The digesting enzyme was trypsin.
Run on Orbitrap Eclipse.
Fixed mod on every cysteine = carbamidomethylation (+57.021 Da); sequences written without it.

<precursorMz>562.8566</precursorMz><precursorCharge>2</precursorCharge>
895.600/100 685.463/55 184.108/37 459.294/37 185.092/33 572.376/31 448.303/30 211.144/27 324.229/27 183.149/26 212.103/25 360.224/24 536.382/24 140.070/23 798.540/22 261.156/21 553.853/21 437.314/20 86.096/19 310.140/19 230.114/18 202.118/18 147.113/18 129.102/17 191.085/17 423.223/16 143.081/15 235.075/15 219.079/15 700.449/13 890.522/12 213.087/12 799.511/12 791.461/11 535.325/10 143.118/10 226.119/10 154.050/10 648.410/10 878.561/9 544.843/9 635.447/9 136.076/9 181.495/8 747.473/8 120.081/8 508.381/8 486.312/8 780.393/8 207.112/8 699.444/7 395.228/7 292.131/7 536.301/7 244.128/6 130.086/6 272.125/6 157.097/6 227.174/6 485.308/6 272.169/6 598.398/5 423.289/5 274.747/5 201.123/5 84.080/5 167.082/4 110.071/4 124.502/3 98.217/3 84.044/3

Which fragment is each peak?
147.113 (y1+); 261.156 (y2+); 360.224 (y3+); 459.294 (y4+); 572.376 (y5+); 685.463 (y6+); 798.540 (y7+); 895.600 (y8+); 448.303 (y8++); 230.114 (b2+); 129.102 (y1-H2O+); 130.086 (y1-NH3+); 244.128 (y2-NH3+); 212.103 (b2-H2O+); 213.087 (b2-NH3+); 310.140 (b3-NH3+); 423.223 (b4-NH3+); 535.325 (b5-H2O+); 648.410 (b6-H2O+); 747.473 (b7-H2O+); 202.118 (a2+); 553.853 (prec-H2O++); 183.149 (int. PL-CO); 211.144 (int. PL); 227.174 (int. LL); 324.229 (int. PLL); 437.314 (int. PLLL); 536.382 (int. PLLLV); 635.447 (int. PLLLVV); 84.044 (immonium Q-NH3); 84.080 (immonium K-NH3); 86.096 (immonium L/I)

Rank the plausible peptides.
1) QTPLLLVVNK - 0.99

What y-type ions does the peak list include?
y1, y2, y3, y4, y5, y6, y7 and y8.

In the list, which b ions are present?
b2.

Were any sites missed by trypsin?
No, none.